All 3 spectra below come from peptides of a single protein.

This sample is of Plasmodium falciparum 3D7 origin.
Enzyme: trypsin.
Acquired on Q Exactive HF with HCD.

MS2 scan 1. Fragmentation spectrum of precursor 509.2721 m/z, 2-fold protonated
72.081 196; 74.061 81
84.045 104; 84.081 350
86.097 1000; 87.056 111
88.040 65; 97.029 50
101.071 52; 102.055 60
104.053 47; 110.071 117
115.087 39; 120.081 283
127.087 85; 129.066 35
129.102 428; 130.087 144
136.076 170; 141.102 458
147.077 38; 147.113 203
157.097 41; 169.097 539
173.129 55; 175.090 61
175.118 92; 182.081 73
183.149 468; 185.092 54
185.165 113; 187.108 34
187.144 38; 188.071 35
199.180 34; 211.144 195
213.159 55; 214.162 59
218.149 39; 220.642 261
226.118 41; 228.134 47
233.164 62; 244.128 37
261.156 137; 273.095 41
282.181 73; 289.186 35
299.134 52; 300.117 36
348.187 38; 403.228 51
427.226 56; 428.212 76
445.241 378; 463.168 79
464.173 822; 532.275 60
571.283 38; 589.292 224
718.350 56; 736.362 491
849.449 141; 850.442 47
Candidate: APIFGSPSNK
Est. probability: 0.99
Interpreted peaks:
84.08 imm(K-17)
86.10 imm(L/I)
87.06 imm(N)
120.08 imm(F)
129.10 y1-18
130.09 y1-17
141.10 a2
147.11 y1
157.10 int(SP-28)
169.10 b2
183.15 int(PI-28)
185.09 int(SP)
211.14 int(PI)
244.13 y2-17
261.16 y2
282.18 b3
299.13 int(PSN)
348.19 y3
427.23 y4-18
428.21 y4-17
445.24 y4
532.28 y5
571.28 y6-18
589.29 y6
718.35 y7-18
736.36 y7
849.45 y8

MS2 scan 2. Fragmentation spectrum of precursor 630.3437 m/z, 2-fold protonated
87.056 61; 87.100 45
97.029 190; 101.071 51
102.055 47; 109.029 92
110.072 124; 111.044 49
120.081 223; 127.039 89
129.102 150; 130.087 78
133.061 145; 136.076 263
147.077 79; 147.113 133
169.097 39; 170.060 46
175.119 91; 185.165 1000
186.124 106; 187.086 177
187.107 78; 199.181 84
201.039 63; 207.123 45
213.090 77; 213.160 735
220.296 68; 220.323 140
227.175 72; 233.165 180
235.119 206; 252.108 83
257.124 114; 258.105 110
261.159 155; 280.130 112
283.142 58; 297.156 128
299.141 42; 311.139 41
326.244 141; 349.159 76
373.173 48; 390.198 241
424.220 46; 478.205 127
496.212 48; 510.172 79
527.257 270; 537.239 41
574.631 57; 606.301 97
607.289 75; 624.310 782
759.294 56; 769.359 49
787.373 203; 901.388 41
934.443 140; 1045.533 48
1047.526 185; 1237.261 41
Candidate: VILFYPHNEK
Est. probability: 0.99
Interpreted peaks:
87.06 imm(N)
102.06 imm(E)
110.07 imm(H)
120.08 imm(F)
129.10 y1-18
130.09 y1-17
136.08 imm(Y)
147.11 y1
185.17 a2
199.18 int(IL-28)
207.12 int(PH-28)
213.16 b2
227.18 int(IL)
233.17 int(LF-28)
235.12 int(PH)
252.11 int(HN)
261.16 int(LF)
283.14 int(FY-28)
311.14 int(FY)
326.24 b3
349.16 int(PHN)
373.17 y3-17
390.20 y3
424.22 int(LFY)
478.21 int(PHNE)
527.26 y4
606.30 y5-18
607.29 y5-17
624.31 y5
769.36 y6-18
787.37 y6
934.44 y7
1047.53 y8

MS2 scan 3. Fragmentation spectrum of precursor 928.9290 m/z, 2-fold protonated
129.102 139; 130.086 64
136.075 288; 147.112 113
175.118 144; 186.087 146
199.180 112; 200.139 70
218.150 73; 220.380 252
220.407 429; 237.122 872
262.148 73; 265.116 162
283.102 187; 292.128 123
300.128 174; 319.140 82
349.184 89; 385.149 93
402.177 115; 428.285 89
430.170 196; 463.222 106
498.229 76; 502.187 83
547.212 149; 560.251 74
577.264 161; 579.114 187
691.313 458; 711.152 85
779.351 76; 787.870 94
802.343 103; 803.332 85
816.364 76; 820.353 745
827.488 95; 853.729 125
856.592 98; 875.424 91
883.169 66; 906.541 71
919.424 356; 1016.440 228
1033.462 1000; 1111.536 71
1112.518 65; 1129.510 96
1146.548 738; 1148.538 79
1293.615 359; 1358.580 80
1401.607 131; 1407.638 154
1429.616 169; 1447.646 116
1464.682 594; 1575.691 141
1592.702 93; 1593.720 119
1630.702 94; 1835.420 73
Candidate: TYQGNFLNVENNNSSR
Est. probability: 0.99
Interpreted peaks:
136.08 imm(Y)
175.12 y1
186.09 int(QG)
237.12 a2
262.15 y2
265.12 b2
292.13 int(YQ)
300.13 int(QGN)
319.14 int(GNF)
349.18 y3
430.17 int(NNNS)
463.22 y4
547.21 b5-17
560.25 y5-17
577.26 y5
691.31 y6
787.87 y14-18^2+
802.34 y7-18
803.33 y7-17
820.35 y7
919.42 y8
1016.44 y9-17
1033.46 y9
1129.51 y10-17
1146.55 y10
1148.54 b10-18
1293.62 y11
1407.64 y12
1447.65 y13-17
1464.68 y13
1575.69 y14-17

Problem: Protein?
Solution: Nucleoporin NUP313, putative (PF3D7_1446500, Q8IL08).